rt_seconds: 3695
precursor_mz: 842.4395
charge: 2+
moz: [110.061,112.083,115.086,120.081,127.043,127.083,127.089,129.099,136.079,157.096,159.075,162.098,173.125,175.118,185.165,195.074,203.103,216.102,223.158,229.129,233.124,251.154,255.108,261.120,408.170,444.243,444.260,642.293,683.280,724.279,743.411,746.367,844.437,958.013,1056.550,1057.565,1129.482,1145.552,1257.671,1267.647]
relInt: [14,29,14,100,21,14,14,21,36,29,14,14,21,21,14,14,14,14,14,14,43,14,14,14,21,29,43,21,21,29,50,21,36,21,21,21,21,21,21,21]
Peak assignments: 175.118: y1+ +R, 444.260: y4+ +PTA, 743.411: y7+ +ALD, 844.437: y8+ +T, 1267.647: y11+ +FYL, 157.096: b2+ +GV, 229.129: y2-NH3+, 129.099: a2+, 120.081: imm F
Proposed sequence: GVPYFYLTALDPTAR, 90%
Molecular formula: C80H118N18O22
Mass error: -1.4 ppm
Explained intensity: 35%
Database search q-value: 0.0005
Neutral mass: 1682.864 Da
Order not shown by the fragments: G1-V2, P3-Y4, F5-L7, A9-D11, P12-A14

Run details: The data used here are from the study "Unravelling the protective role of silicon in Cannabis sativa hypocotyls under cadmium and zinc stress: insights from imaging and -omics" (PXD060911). The sample material stems from Cannabis sativa. The study asks how cadmium and zinc stress affect bast fibre formation in young hemp hypocotyls, and whether silicon protects against them. Plants were grown as control, silicon alone, cadmium, cadmium plus silicon, zinc, and zinc plus silicon, with 4 biological replicates each. Hypocotyl cell wall proteins were extracted in fractions and analysed by proteomics alongside microscopy. Experimental condition: material: hypocotyl; treatment: cadmium + silicon. Digested with trypsin. Acquired on TripleTOF 6600 with CID.